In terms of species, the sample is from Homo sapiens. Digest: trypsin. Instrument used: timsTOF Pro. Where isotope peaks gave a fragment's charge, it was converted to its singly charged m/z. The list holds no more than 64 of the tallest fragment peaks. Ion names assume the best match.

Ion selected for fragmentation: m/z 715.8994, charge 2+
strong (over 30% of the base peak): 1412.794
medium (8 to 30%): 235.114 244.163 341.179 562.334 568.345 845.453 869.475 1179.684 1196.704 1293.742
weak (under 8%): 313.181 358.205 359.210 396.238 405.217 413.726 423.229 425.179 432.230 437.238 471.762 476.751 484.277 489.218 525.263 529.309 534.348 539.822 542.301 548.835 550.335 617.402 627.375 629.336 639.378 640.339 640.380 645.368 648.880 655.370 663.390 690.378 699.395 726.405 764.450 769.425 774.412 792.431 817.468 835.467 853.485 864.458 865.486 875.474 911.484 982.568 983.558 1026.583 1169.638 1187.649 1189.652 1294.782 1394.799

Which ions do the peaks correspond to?
244.163 y2, 358.205 y3, 568.345 y5, 639.378 y6, 869.475 y8, 982.568 y9, 1196.704 y11, 1293.742 y12, 235.114 b2, 562.334 b5, 663.390 b6, 792.431 b7, 432.230 b8++, 1187.649 b11, 341.179 y3-NH3, 1179.684 y11-NH3, 645.368 b6-H2O, 774.412 b7-H2O, 845.453 b8-H2O, 423.229 b8-H2O++, 471.762 b9-H2O++, 1169.638 b11-H2O, 655.370 internal PTLLTE

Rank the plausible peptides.
HPTLLTEAPLNPK
Confidence in the match: 0.90

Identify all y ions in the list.
y2, y3, y5, y6, y8, y9, y11 and y12.